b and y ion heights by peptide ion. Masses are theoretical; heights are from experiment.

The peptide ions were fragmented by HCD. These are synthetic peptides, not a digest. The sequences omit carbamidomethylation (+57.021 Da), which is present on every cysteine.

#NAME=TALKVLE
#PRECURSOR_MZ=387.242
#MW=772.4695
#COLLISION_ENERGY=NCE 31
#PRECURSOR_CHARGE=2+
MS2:
148.06[100%] = y1
173.09[98%] = b2
601.39[78%] = y5
488.31[59%] = y4
261.14[44%] = y2
513.34[37%] = b5
672.43[20%] = y6
286.18[15%] = b3
414.27[13%] = b4
360.21[12%] = y3
626.42[9%] = b6

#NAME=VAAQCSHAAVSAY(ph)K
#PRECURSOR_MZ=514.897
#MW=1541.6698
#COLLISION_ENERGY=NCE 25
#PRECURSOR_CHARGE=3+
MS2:
686.79[100%] = y12^2+
722.31[73%] = y13^2+
171.11[21%] = b2
587.24[14%] = y10^2+
548.21[9%] = y4
651.27[5%] = y11^2+
789.35[5%] = y7
647.28[4%] = y5
242.15[3%] = b3
718.32[3%] = y6
825.37[3%] = b8
1013.45[3%] = y9
1173.48[3%] = y10
147.11[1%] = y1
390.14[1%] = y2
461.18[1%] = y3
463.71[1%] = y8^2+
896.40[1%] = b9

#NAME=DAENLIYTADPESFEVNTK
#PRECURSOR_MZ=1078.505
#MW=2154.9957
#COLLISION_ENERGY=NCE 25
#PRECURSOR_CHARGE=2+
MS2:
543.24[100%] = b5
1050.51[60%] = y9
656.33[58%] = b6
1165.54[37%] = y10
1337.62[28%] = y12
1236.57[24%] = y11
362.20[22%] = y3
430.16[22%] = b4
819.39[17%] = b7
1500.69[17%] = y13
461.27[12%] = y4
590.31[11%] = y5
920.44[10%] = b8
824.41[7%] = y7
248.16[6%] = y2
316.11[6%] = b3
737.38[5%] = y6
991.47[5%] = b9
1106.50[5%] = b10
187.07[3%] = b2
147.11[2%] = y1
750.85[2%] = y13^2+
1613.77[2%] = y14
953.46[1%] = y8

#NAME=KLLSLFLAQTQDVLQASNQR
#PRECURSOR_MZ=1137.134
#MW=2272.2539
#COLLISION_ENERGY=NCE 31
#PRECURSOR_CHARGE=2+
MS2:
1458.73[100%] = y13
1387.69[70%] = y12
1259.63[65%] = y11
1571.81[61%] = y14
1718.88[56%] = y15
815.54[45%] = b7
1158.59[39%] = y10
816.43[35%] = y7
915.50[33%] = y8
575.29[30%] = y5
703.35[30%] = y6
702.45[27%] = b6
886.58[25%] = b8
1030.53[21%] = y9
555.39[19%] = b5
355.27[12%] = b3
175.12[11%] = y1
417.22[9%] = y3
1358.77[9%] = b12
1919.00[9%] = y17
504.25[8%] = y4
1014.63[8%] = b9
1831.97[8%] = y16
442.30[7%] = b4
1115.68[7%] = b10
242.19[5%] = b2